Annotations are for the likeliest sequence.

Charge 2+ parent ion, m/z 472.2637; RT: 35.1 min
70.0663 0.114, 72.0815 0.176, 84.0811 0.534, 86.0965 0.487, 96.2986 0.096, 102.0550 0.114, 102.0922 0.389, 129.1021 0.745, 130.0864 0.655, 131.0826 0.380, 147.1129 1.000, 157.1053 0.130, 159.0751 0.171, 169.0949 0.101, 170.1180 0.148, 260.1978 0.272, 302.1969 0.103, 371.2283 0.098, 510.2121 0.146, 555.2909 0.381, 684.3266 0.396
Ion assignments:
  147.1129 y1+ +K
  260.1978 y2+ +L
  555.2909 b5+
  684.3266 b6+ +E
  129.1021 y1-H2O+
  130.0864 y1-NH3+
  371.2283 y3-H2O+
  70.0663 immonium P
  72.0815 immonium V
  84.0811 immonium K-NH3
  86.0965 immonium L/I
  102.0550 immonium E
Possible identities:
1) RPVSDELK (prob. 90%)
Modifications: none | Elemental formula: C40H70N12O14 | Calculated mass: 942.5134 Da | Error: -0.6 ppm | Matched intensity: 75% | Bonds covered: 3 of 7 | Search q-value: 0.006 | From protein: Lipoprotein, putative (SPD_0179, A0A0H2ZMJ7) | Observed mass: 942.513 Da | Residues whose order the peaks leave open: R1-D5

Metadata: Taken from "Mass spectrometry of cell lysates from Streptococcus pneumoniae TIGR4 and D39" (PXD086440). Species listed for the study: Streptococcus pneumoniae TIGR4 and Streptococcus pneumoniae D39. Recorded for this sample: strain: D39; genotype: wild type; material: cell lysate; extract: size-exclusion fractions 4-5, >10 kDa, SDS-PAGE band. Digest: trypsin. Instrument = Q Exactive HF; fragmentation = HCD.